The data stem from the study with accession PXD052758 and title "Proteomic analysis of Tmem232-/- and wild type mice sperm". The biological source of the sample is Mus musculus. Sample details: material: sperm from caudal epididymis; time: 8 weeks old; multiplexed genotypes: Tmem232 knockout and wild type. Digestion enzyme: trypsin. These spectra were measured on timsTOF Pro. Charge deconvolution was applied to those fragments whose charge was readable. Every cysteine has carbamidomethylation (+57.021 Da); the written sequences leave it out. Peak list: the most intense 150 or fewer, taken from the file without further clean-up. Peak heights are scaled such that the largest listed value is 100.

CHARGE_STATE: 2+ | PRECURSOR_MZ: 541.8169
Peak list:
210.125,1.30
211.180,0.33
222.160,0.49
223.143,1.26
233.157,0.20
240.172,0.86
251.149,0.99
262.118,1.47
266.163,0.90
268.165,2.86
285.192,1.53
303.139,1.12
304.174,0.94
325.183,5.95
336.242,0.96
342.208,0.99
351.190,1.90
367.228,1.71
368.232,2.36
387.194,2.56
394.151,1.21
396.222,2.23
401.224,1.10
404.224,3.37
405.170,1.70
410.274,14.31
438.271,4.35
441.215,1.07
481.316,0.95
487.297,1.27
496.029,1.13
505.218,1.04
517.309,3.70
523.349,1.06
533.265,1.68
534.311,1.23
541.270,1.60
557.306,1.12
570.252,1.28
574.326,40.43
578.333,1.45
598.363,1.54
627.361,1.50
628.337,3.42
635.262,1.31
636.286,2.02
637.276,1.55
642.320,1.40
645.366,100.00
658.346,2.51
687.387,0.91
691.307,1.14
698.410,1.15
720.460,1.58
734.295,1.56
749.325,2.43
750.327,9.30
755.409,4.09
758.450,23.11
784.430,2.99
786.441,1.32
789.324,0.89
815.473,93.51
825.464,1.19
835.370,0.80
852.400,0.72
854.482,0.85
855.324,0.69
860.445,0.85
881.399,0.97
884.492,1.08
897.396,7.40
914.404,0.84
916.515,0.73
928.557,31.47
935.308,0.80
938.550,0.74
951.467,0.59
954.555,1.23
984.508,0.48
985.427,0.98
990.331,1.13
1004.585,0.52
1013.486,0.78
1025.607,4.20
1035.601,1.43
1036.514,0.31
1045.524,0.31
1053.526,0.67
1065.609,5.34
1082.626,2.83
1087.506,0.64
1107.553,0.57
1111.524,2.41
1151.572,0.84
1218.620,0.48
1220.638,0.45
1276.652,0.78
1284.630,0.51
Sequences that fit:
#1 GAVPLASRPSK (prob. 70%)
#2 none of these (prob. 30%)
Neutral mass: 1081.619 Da
Interpreted peaks: 210.125: b3-H2O; 268.165: AVP internal; 325.183: b4; 410.274: a5; 438.271: b5; 487.297: y4; 557.306: y5-NH3; 574.326: y5; 578.333: b7-H2O; 627.361: y6-H2O; 628.337: y6-NH3; 645.366: y6; 758.450: y7; 1025.607: y10; 1082.626: prec